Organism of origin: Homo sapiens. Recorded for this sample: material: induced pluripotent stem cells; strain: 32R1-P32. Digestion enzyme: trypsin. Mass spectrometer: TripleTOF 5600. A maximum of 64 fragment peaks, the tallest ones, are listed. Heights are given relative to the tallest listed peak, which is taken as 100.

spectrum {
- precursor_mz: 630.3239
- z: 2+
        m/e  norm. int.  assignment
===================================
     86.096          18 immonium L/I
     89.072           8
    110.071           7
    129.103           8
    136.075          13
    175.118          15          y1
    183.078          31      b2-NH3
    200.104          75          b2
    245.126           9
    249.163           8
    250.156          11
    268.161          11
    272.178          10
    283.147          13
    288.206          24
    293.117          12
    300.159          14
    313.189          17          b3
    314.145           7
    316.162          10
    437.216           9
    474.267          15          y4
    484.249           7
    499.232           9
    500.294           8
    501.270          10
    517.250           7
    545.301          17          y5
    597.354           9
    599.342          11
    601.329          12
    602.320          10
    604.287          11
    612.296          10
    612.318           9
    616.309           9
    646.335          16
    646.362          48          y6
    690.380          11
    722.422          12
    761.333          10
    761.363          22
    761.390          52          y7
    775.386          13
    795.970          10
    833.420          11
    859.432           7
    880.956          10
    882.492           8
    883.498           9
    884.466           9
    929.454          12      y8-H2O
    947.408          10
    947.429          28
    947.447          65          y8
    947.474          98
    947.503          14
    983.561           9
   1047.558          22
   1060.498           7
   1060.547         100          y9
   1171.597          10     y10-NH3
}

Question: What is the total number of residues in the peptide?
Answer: It contains 11 residues.

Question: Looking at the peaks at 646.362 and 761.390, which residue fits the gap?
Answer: Gap 115.028: aspartate (D), residue mass 115.027.

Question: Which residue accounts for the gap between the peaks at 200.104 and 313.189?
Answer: Spacing 113.085 -> leucine or isoleucine (L/I), residue mass 113.084.

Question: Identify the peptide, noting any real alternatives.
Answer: AQIWDTAGLER
Conf.: 0.99

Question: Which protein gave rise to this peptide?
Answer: Ras-related protein Rab-25 (RAB25, P57735), residues 63 to 73.

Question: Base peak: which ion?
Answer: The peak at m/z 1060.547 is assigned to y9, which represents the last 9 residues (IWDTAGLER), charge 1+.